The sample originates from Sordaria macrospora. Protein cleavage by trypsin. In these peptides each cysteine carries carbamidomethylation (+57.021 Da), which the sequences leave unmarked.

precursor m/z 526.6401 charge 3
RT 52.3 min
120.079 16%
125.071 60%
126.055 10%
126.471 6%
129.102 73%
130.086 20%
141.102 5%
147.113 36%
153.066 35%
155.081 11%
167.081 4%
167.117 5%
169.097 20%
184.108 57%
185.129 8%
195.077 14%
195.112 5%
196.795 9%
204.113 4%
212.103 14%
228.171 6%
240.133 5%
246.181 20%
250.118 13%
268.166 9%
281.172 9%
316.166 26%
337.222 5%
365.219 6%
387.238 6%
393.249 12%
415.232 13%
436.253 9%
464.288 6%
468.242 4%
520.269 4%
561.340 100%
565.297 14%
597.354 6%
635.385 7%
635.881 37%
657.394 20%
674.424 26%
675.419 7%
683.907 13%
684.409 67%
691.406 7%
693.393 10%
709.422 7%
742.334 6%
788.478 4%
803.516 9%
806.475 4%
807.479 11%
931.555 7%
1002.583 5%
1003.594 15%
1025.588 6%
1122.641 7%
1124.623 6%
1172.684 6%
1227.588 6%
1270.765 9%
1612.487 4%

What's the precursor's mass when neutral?
The calculation (m/z − 1.00728) × 3 returns 1576.898 Da.

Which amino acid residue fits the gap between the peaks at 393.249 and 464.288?
The gap is 71.039, which matches alanine (A), residue mass 71.037.

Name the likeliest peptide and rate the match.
{"NPPPGIAEKLPAFVK": "99%"}

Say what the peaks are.
Imm-F 120.079 | y1-H2O 129.102 | y1-NH3 130.086 | y1 147.113 | a2 184.108 | b2-NH3 195.077 | b2 212.103 | y2-H2O 228.171 | y2 246.181 | PGI internal 268.166 | y5++ 281.172 | PAF internal 316.166 | PPGI internal 365.219 | y3 393.249 | PAFV internal 415.232 | PPGIA internal 436.253 | y4 464.288 | PGIAE internal 468.242 | y5 561.340 | PPGIAE internal 565.297 | y12++ 635.385 | y6-NH3 657.394 | y6 674.424 | y13++ 683.907 | y8 931.555 | y9 1002.583

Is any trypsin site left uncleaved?
Missed cleavage count: 1; located after K9.